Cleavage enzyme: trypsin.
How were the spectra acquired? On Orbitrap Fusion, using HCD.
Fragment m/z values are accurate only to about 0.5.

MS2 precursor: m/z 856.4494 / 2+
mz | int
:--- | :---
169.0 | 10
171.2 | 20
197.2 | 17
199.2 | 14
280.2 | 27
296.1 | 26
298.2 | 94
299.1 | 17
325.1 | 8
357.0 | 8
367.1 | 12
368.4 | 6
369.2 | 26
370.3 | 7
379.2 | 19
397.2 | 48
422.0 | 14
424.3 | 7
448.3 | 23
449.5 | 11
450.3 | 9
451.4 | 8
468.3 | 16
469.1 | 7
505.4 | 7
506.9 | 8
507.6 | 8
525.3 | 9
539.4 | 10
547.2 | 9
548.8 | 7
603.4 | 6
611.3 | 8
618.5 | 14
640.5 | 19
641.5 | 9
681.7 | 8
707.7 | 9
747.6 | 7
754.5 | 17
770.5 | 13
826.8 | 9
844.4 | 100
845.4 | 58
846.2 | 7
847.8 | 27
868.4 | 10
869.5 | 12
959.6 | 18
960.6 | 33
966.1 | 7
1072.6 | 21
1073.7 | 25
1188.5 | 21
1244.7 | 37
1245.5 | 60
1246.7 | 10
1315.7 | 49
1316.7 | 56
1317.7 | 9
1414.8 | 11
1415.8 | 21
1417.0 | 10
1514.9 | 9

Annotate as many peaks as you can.
171.2 a2; 199.2 b2; 280.2 b3-18; 298.2 b3; 369.2 a4; 379.2 b4-18; 397.2 b4; 448.3 y4; 468.3 b5; 469.1 b5 iso1; 525.3 b6; 547.2 y5; 618.5 y6; 640.5 b7; 641.5 b7 iso1; 747.6 y7; 844.4 y8; 845.4 y8 iso1; 847.8 prec-18^2+; 868.4 b9; 959.6 y9; 1072.6 y10; 1244.7 y12; 1315.7 y13; 1414.8 y14

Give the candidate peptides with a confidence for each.
TPVVAGDLDPEAVTTAR, 0.99

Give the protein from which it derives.
Ribosomal protein L11 methyltransferase (prmA, A0AAX3WGF6), residues 181 to 197.

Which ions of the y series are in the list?
y4, y5, y6, y7, y8, y9, y10, y12, y13 and y14.

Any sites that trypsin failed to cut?
Count: 0.